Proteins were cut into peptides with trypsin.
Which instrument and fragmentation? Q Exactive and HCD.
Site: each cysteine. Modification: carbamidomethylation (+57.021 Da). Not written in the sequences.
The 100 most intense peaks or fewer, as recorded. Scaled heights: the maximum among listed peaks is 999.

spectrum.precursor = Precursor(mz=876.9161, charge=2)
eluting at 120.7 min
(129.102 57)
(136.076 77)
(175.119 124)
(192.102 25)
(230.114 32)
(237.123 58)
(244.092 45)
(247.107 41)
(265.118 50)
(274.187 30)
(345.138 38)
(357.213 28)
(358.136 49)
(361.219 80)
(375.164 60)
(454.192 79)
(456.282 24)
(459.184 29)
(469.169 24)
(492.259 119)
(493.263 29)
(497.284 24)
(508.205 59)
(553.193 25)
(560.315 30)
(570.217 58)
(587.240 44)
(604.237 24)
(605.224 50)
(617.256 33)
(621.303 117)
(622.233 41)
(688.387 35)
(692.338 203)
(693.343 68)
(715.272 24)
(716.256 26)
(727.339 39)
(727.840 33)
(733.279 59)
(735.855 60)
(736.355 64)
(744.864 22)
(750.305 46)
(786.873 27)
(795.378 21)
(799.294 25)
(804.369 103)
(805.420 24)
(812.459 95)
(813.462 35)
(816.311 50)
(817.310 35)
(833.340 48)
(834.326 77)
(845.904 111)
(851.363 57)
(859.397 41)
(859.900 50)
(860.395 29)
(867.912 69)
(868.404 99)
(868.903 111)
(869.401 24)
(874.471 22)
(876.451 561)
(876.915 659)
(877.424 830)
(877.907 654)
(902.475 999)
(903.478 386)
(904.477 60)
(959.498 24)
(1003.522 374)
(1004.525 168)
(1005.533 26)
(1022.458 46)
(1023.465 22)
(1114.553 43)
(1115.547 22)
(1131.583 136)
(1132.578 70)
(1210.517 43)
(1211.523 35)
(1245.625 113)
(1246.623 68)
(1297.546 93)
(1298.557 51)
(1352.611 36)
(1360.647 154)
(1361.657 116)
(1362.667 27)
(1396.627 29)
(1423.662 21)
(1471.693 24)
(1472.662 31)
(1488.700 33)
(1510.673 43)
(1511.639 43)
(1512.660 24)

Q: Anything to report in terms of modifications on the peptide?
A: No.

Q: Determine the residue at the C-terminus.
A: The residue is arginine (R).

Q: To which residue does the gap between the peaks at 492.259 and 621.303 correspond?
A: Here the gap is 129.044, a match for glutamate (E) with its residue mass of 129.043.

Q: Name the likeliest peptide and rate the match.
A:
1. YTQDNQTPIAEMSVR (secure, 99%)

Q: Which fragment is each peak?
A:
  902.475 y8
  877.424 prec++ isotope
  876.915 prec++
  903.478 y8 isotope
  1003.522 y9
  692.338 y6
  1004.525 y9 isotope
  1360.647 y12
  1131.583 y10
  175.119 y1
  492.259 y4
  621.303 y5
  1361.657 y12 isotope
  1245.625 y11
  868.903 prec-NH3++ isotope
  868.404 prec-NH3++
  361.219 y3
  834.326 b7-NH3
  136.076 immonium Y
  1132.578 y10 isotope
  867.912 prec-H2O++
  693.343 y6 isotope
  1246.623 y11 isotope
  736.355 y13-H2O++ isotope
  904.477 y8 2nd isotope
  375.164 b3-H2O
  735.855 y13-H2O++
  733.279 b6-NH3
  508.205 b4
  237.123 a2
  265.118 b2
  605.224 b5-NH3
  358.136 int(QDN)
  833.340 b7-H2O
  750.305 b6
  244.092 int(QD)
  1114.553 y10-NH3
  247.107 b2-H2O
  345.138 int(TQD)
  1488.700 y13
  230.114 int(TQ)
  274.187 y2
  459.184 int(TQDN)
  493.263 y4 isotope
  786.873 y14-NH3++
  1362.667 y12 2nd isotope
  1005.533 y9 2nd isotope
  604.237 b5-H2O
  1471.693 y13-NH3
  805.420 y7
  869.401 prec-NH3++ 2nd isotope
  1115.547 y10-NH3 isotope
  744.864 y13++
  795.378 y14++
Further peaks fit a co-eluting peptide: FPSASDM[Oxidation]ESVQGSIQR, 2+, precursor 877.91. Ions: y5 560.315, y8 874.471, y12 1352.611, y14 1510.673